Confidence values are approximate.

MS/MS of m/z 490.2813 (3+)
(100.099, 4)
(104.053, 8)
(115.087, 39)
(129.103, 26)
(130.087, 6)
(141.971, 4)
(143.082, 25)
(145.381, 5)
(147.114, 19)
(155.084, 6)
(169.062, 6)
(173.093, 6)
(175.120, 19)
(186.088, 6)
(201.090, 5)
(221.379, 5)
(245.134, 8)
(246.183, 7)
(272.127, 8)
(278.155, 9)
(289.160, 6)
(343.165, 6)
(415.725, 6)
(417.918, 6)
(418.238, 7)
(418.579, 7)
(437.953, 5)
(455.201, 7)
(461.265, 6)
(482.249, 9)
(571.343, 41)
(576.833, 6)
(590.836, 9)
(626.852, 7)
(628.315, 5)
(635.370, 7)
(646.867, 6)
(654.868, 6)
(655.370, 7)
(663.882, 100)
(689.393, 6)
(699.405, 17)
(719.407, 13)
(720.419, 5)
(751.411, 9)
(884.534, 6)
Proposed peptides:
- AAGQGSIGKREPAVK [99%]
PTMs: none
Molecular formula: C62H109N21O20
Bond coverage: 6 of 14
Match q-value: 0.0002
Protein: DNA-directed DNA polymerase (DEACI_0489, A0A8S0Y1R6)
Organism: Acididesulfobacillus acetoxydans
Neutral mass: 1467.822 Da
Order not shown by the fragments: G5-I7, G8-A13
Peaks accounted for:
115.09	a2
129.10	y1-H2O
130.09	y1-NH3
143.08	b2
147.11	y1
186.09	internal-GQ
246.18	y2
571.34	y11^2+
626.85	y12-NH3^2+
635.37	y12^2+
655.37	y13-NH3^2+
663.88	y13^2+
884.53	y8

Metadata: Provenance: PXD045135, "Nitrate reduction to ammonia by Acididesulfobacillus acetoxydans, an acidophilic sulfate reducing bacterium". The sample under study is from Acididesulfobacillus acetoxydans. Recorded for this sample: strain: DSM 29876; material: cells; medium: anoxic basal medium with glycerol and yeast extract; time: mid-exponential phase; treatment: nitrate as electron acceptor (20 mM nitrate). Proteolytic enzyme: trypsin. The mass spectrometer used was Orbitrap Exploris 480, with HCD as the fragmentation method.